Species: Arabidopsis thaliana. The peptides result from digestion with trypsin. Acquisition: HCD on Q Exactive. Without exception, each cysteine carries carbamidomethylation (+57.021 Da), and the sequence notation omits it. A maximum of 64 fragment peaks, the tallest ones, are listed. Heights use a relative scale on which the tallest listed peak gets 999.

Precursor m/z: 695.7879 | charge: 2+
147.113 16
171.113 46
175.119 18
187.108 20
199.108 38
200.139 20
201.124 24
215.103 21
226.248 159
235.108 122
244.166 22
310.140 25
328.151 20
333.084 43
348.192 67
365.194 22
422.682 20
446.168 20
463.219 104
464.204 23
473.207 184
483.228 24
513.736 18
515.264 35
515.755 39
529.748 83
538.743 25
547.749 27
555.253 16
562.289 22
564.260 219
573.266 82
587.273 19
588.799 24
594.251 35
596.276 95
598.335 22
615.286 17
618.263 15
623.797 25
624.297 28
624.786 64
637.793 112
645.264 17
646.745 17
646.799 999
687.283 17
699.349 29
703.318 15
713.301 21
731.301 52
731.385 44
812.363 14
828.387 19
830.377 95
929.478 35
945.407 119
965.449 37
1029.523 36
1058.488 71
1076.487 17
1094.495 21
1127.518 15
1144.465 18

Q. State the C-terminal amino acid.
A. Phenylalanine [F].

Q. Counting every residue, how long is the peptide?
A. 11 residues long.

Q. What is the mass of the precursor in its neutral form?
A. 1389.561 Da, obtained as 2 × (m/z − 1.00728).

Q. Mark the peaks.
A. 333.084 -> y2; 446.168 -> y3; 645.264 -> y10++; 199.108 -> b2; 328.151 -> b3; 594.251 -> b5; 830.377 -> b7; 945.407 -> b8; 473.207 -> b8++; 1058.488 -> b9; 529.748 -> b9++; 235.108 -> y2-H3PO4; 348.192 -> y3-H3PO4; 463.219 -> y4-H3PO4; 562.289 -> y5-H3PO4; 699.349 -> y6-H3PO4; 828.387 -> y7-H3PO4; 965.449 -> y8-H3PO4; 483.228 -> y8-H3PO4++; 1094.495 -> y9-H3PO4; 547.749 -> y9-H3PO4++; 596.276 -> y10-H3PO4++; 310.140 -> b3-H2O; 713.301 -> b6-H2O; 812.363 -> b7-H2O; 464.204 -> b8-H2O++; 1127.518 -> b10-H3PO4; 564.260 -> b10-H3PO4++; 171.113 -> a2; 646.799 -> p-H3PO4++; 187.108 -> VD-CO internal; 215.103 -> VD internal

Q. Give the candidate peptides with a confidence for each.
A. TPEHEHVDIS[Phospho]F - high, 99%